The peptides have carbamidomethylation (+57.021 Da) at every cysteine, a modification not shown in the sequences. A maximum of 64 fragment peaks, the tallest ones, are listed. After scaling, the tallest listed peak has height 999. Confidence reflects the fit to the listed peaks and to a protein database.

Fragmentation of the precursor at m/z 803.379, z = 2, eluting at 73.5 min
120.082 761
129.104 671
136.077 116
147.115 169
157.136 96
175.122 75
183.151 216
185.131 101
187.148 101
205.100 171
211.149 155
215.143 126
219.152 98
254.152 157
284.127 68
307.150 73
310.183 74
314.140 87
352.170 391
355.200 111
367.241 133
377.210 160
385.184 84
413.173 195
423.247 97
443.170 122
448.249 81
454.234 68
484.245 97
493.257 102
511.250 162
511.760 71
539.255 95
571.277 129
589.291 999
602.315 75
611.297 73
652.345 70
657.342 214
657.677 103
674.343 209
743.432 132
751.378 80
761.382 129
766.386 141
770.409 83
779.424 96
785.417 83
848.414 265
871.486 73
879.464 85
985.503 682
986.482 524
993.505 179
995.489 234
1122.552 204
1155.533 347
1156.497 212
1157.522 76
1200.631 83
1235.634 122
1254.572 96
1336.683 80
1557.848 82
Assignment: FGFVCFSSPEEATK (prob. 99%)
PTMs: only the fixed ones; Molecular formula: C73H104N16O23S; Cleavages seen: 9 of 13; Precursor neutral mass: 1604.743 Da
Interpreted peaks: 120.08 Imm-F | 129.10 y1-H2O | 352.17 b3 | 1155.53 y10 | 848.41 y8 | 995.49 y9 | 674.34 y6 | 205.10 b2 | 147.12 y1 | 761.38 y7 | 1254.57 y11 | 314.14 int SPE | 448.25 y4

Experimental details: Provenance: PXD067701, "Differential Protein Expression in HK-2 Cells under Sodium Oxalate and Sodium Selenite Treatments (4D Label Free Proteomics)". Derived from Homo sapiens. Sample details: strain: HK-2; material: cells; treatment: sodium oxalate. Proteins were digested with trypsin. Instrument: Q Exactive; fragmentation: HCD.